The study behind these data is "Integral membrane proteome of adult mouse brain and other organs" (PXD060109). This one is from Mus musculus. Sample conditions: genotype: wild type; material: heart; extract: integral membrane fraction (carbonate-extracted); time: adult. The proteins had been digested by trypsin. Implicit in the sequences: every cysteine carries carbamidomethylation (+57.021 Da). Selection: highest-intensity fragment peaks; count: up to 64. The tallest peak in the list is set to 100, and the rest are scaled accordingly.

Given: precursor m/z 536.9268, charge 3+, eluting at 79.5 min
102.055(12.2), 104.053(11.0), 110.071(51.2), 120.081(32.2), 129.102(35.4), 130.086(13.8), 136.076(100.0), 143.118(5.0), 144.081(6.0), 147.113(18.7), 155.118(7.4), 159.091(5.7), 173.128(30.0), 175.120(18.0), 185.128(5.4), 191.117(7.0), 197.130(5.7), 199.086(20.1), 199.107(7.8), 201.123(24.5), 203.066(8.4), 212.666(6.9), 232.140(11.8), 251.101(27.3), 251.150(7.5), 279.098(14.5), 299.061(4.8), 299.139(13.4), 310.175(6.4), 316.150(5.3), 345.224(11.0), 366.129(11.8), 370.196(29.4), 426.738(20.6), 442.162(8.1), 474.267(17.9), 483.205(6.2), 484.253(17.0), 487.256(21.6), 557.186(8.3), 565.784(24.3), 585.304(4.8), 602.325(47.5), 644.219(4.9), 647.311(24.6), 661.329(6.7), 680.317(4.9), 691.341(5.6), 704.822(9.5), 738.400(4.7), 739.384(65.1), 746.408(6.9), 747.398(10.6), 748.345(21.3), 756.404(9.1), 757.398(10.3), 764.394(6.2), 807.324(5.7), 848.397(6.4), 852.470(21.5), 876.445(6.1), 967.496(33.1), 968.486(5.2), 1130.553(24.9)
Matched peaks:
y1	175.120
y2	232.140
y3	345.224
y4	474.267
y5	602.325
y6	739.384
y6²⁺	370.196
y7	852.470
y7²⁺	426.738
y8	967.496
y8²⁺	484.253
y9	1130.553
y9²⁺	565.784
y10²⁺	647.311
y11²⁺	704.822
y12²⁺	748.345
b2	201.123
b3	316.150
y5-NH3	585.304
b11-H2O²⁺	680.317
a2	173.128
internal SD	203.066
internal DY-CO	251.101
internal IH	251.150
internal DY	279.098
internal SDY	366.129
internal DYY	442.162
internal DYYD	557.186
Imm-E	102.055
Imm-H	110.071
Imm-Y	136.076
Proposed peptide: LSDYYDIHQEIGR
Conf.: 99%
Modified residues: none
Calculated mass: 1607.7580 Da
Precursor error: +0.4 ppm
Intensity explained: 69%
Cleavages seen: 12 of 12
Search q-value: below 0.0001
From protein: Striated muscle-specific serine/threonine-protein kinase (Speg, Q62407)
Organism: Mus musculus
Observed mass: 1607.759 Da